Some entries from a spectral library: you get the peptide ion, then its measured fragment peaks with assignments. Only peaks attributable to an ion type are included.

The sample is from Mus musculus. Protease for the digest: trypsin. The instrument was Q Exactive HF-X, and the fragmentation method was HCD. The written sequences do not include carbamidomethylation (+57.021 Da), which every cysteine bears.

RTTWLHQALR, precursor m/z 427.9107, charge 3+
101.072(86) (immonium Q)
110.072(1000) (immonium H)
159.091(114) (immonium W)
175.119(342) (y1)
288.203(66) (y2)
312.683(317) (y5^2)
359.244(205) (y3)
398.215(86) (b6^2)
422.237(277) (precursor-NH3^3)
462.248(119) (b7^2)
469.290(71) (y4-H2O)
470.276(86) (y4-NH3)
487.300(646) (y4)
497.768(91) (b8^2)
517.290(94) (a4)
545.284(366) (b4)
624.358(352) (y5)
630.373(301) (a5)
640.352(69) (b5-H2O)
658.368(557) (b5)
Reliability: confident, 99%

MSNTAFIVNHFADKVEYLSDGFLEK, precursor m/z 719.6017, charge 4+
104.053(546) (immonium M)
120.081(1000) (immonium F)
129.102(399) (y1-H2O)
136.076(177) (immonium Y)
147.113(159) (y1)
191.085(244) (a2)
219.080(184) (b2)
593.331(126) (y5)
714.365(159) (y12^2)
791.062(101) (y20^3)
795.381(210) (y7)
848.434(91) (y22^3)
908.471(190) (y8)
1006.491(129) (y17^2)
1056.022(130) (y18^2)
1071.527(113) (y9)
1200.594(95) (y10)
Reliability: fairly confident, 90%